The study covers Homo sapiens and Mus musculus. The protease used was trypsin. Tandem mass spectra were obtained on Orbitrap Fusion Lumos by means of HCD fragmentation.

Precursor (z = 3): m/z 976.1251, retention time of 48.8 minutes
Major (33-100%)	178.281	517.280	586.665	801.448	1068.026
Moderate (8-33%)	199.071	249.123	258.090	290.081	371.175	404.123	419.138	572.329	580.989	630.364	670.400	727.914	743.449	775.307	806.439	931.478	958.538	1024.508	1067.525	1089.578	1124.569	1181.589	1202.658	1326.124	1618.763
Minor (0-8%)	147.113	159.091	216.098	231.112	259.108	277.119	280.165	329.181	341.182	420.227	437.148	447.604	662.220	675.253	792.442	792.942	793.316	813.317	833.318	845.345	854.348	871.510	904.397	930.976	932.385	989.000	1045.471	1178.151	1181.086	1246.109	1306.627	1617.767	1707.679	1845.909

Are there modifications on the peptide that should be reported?
Yes, namely carbamidomethylation on C3, carbamidomethylation on C10 and carbamidomethylation on C22.

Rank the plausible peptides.
EFC(cam)ENLSADC(cam)RENVIMSQILPC(cam)IK
Estimated confidence: near certain, 99%
Other contenders: none

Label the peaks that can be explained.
[(147.113, "y1"), (249.123, "a2"), (259.108, "b2-H2O"), (277.119, "b2"), (329.181, "internal-SQI"), (371.175, "internal-LPC(cam)"), (404.123, "internal-C(cam)EN"), (419.138, "b3-H2O"), (420.227, "y3"), (437.148, "b3"), (517.280, "y4"), (630.364, "y5"), (662.220, "b5-H2O"), (743.449, "y6"), (775.307, "b6-H2O"), (793.316, "b6"), (813.317, "b13++"), (871.510, "y7"), (930.976, "y15++"), (931.478, "y15++ iso1"), (958.538, "y8"), (1067.525, "y18++"), (1089.578, "y9"), (1181.086, "y20++"), (1202.658, "y10"), (1707.679, "b14-NH3")]